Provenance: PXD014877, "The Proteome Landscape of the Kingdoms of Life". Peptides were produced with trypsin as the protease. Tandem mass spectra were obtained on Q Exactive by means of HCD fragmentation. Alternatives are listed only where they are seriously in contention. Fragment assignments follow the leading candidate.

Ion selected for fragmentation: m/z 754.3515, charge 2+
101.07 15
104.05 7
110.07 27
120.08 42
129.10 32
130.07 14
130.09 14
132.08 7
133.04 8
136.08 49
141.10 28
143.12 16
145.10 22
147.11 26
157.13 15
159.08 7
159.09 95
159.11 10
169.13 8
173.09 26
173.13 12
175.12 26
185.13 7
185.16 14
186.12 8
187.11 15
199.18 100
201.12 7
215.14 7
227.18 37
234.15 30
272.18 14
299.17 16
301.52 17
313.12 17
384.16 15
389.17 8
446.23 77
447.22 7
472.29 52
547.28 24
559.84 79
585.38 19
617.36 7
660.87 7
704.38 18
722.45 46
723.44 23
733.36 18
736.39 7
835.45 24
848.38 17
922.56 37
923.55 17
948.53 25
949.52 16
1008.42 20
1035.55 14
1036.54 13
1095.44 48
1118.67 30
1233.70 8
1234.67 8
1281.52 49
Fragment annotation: 147.11 y1; 234.15 y2; 446.23 y4; 547.28 y5; 733.36 y6; 848.38 y7; 1008.42 y8; 1095.44 y9; 1281.52 y10; 227.18 b2; 129.10 y1-H2O; 130.09 y1-NH3; 199.18 a2; 133.04 Imm-C(cam); 159.09 Imm-W
Best candidate: IIWSC[+57.0215]DWTPDSK
Confidence: confident
Molecular formula: C68H98N16O21S
Monoisotopic mass: 1506.6813 Da
Mass error: +4.7 ppm
Matched intensity: 39%
Cleavages seen: 9 of 11
Species: Gallus gallus
Measured neutral mass: 1506.688 Da
Probable co-eluting peptide: VSSDPVSIHLPLSR/2 at m/z 753.92, with 175.12 y1; 187.11 b2; 389.17 b4; 472.29 y4; 585.38 y5; 922.56 y8; 1035.55 b10; 1118.67 y10; 1233.70 y11